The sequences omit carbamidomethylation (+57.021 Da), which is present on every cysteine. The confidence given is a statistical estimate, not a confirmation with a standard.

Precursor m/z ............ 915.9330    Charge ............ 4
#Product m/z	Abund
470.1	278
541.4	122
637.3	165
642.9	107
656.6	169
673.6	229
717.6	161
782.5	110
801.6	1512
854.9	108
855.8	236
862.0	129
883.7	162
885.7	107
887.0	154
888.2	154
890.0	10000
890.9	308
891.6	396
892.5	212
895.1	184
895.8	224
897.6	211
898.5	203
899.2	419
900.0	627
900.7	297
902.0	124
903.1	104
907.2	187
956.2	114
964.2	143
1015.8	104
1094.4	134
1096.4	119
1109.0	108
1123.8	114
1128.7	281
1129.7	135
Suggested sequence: none found

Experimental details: In terms of species, the sample is from Homo sapiens. Sample details: strain: HEK293T; material: Flag-immunopurified G6PD from cells; genotype: G6PD site-specific acetyl-lysine K89; extract: in-gel trypsin digest of G6PD band. Proteins were proteolysed with trypsin. Spectra were recorded on LTQ Orbitrap using CID fragmentation. Expect fragment mass errors of up to 0.5 m/z.